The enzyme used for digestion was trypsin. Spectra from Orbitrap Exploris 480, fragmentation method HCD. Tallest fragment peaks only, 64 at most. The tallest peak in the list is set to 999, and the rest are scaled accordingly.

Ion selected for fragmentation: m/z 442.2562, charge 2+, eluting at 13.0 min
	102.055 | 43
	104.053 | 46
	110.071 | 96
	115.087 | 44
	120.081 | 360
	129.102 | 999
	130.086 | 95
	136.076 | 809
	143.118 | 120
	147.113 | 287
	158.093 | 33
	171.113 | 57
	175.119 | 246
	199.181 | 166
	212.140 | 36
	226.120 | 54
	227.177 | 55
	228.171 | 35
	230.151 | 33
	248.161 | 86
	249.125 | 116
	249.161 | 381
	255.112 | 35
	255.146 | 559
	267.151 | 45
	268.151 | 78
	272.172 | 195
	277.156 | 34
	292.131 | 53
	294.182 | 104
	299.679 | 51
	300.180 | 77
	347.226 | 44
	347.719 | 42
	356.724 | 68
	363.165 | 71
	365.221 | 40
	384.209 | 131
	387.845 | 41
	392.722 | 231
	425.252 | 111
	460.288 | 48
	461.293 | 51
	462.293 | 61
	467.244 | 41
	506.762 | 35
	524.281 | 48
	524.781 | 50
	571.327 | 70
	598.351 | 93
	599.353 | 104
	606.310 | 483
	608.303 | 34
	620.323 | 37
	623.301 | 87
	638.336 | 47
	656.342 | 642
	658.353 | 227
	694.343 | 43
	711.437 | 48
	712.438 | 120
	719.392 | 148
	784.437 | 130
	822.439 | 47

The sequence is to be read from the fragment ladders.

The precursor, m/z 442.2562 with charge state 2+, has neutral mass 882.498 Da.

From the C-terminus, the y series, with water plus one proton (19.018) as its origin:
y1 147.113: +128.095 = K
y2 294.182: +147.069 = F
y3 365.221: +71.039 = A
y(n) 656.342: +291.121 = perhaps Q + Y (order unknown)
y(n) 784.437: +128.095 = K
Mass difference, last y ion to MH+: 99.07 = V

Reading, N- to C-terminus: VK{291.121}AFK (unresolved stretches are given as masses).

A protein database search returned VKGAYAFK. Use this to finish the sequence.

Gap 291.121 -> GAY (291.122)
Total: 882.496 Da calculated, 882.498 Da from the precursor.

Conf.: 0.99
Marked peaks: [(129.102, "y1-H2O+"), (136.076, "imm(Y)"), (656.342, "y6+"), (120.081, "imm(F)"), (147.113, "y1+"), (392.722, "y7++"), (719.392, "b7-H2O+"), (384.209, "y7-NH3++"), (784.437, "y7+"), (294.182, "y2+"), (130.086, "y1-NH3+"), (363.165, "int. GAYA"), (292.131, "int. GAY"), (365.221, "y3+"), (228.171, "b2+"), (277.156, "y2-NH3+")]